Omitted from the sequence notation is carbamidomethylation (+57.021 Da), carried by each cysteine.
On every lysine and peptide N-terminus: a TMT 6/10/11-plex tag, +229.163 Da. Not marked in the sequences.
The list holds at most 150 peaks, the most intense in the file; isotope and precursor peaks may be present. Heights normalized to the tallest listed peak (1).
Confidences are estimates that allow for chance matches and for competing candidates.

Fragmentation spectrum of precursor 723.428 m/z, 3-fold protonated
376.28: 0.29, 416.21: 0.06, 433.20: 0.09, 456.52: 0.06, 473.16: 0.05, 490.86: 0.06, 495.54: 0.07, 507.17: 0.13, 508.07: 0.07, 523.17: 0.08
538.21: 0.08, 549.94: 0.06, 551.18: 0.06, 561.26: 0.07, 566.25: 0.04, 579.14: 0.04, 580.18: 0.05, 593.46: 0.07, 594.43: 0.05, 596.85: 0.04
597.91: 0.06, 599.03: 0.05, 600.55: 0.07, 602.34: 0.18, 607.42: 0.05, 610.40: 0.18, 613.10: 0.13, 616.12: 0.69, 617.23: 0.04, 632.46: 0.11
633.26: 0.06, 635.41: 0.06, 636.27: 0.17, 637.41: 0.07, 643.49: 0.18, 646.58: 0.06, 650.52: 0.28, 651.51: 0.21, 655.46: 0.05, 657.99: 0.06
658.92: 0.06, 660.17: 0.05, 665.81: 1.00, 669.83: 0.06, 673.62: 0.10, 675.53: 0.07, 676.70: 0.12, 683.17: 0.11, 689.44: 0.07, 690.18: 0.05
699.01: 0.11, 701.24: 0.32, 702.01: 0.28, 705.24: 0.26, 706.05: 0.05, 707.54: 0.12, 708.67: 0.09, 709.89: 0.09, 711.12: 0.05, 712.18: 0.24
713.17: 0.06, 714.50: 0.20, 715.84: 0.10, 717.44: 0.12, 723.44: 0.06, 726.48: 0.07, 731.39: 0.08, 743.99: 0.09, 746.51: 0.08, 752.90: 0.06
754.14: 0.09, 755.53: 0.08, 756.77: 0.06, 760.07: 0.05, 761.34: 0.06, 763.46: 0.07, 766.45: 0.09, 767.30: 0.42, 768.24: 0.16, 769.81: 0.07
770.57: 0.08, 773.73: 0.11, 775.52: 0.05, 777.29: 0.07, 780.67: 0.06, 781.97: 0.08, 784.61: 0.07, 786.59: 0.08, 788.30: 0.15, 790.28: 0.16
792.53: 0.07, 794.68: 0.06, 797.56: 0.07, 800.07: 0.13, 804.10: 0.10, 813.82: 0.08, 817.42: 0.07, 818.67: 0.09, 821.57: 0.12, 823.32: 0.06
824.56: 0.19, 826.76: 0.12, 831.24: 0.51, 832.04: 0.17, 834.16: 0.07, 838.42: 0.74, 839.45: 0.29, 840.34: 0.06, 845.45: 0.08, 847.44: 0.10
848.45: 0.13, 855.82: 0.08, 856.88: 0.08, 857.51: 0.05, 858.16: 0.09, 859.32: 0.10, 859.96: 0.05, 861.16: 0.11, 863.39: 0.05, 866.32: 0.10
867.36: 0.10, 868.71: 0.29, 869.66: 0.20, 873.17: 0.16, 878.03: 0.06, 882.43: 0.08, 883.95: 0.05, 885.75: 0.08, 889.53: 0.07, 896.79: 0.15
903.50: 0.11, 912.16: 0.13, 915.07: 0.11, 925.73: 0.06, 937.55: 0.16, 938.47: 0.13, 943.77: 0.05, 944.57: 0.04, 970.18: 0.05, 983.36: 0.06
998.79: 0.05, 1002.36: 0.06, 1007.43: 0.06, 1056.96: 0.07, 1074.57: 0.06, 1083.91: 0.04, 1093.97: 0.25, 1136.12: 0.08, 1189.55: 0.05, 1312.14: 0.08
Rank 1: LLLSVLPQHVAMEMK selected as M+1 (likely); else LLLSVLPQ(deam)HVAMEMK (unlikely)
Protein match: Adenylate cyclase type 6 (ADCY6, O43306); Position in protein: 341-355
Peak assignments, taking the likeliest candidate:
376.28  y1
507.17  y2
616.12  b9++
636.27  y3
637.41  y3 13C
650.52  y9++
665.81  b10++
701.24  b11++
717.44  precursor-H2O+++
755.53  b5
766.45  b12++
767.30  y4
768.24  y4 13C
800.07  y12++
831.24  b13++
838.42  y5
839.45  y5 13C
868.71  b6
869.66  b6 13C
896.79  b14++
937.55  y6
1074.57  y7

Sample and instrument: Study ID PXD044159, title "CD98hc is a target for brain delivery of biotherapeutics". Organism(s): Homo sapiens. Peptides were produced with trypsin as the protease. Which instrument and fragmentation? Orbitrap Fusion and CID. Fragment m/z values are accurate only to about 0.5.